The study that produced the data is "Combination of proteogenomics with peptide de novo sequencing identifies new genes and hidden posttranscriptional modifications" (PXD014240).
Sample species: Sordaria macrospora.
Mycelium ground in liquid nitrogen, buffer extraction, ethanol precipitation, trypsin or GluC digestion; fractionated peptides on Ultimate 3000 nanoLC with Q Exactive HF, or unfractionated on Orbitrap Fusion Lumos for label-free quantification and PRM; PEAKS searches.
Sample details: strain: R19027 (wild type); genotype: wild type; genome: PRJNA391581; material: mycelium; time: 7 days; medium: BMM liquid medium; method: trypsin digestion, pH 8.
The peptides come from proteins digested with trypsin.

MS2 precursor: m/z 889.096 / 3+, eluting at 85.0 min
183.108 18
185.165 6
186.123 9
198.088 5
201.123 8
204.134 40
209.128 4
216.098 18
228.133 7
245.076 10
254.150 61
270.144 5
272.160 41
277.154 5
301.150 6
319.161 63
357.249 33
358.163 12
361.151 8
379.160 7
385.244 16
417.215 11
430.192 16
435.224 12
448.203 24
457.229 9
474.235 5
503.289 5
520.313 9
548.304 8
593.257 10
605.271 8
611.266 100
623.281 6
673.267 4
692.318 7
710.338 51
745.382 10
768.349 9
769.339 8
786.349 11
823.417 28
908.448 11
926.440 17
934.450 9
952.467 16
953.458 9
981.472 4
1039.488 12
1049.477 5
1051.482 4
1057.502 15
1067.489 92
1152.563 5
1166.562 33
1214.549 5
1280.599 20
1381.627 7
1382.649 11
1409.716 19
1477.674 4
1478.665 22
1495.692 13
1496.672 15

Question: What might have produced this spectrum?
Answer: LSAIYGGTYMLNTNVDELVYEN(deam)GK - 99%

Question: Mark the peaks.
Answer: 186.12 y2-18, 198.09 NT-18 internal, 201.12 b2, 204.13 y2, 216.10 NT internal, 228.13 LN internal, 245.08 DE internal, 254.15 b3-18, 272.16 b3, 277.15 IY internal, 301.15 y3-18, 319.16 y3, 357.25 a4, 358.16 DEL internal, 379.16 YGGT internal, 385.24 b4, 430.19 y4-18, 435.22 SAIY internal, 448.20 y4, 457.23 VDEL internal, 520.31 a5, 548.30 b5, 593.26 y5-18, 611.27 y5, 692.32 y6-18, 710.34 y6, 745.38 b8-18, 823.42 y7, 908.45 b9-18, 934.45 y8-18, 952.47 y8, 1039.49 b10-18, 1049.48 y9-18, 1057.50 b10, 1067.49 y9, 1166.56 y10, 1280.60 y11, 1477.67 y13-18, 1478.67 y13-17, 1495.69 y13

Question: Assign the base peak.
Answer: Peak m/z 611.266 -> y5: the last 5 residues (YENGK), charge 1+.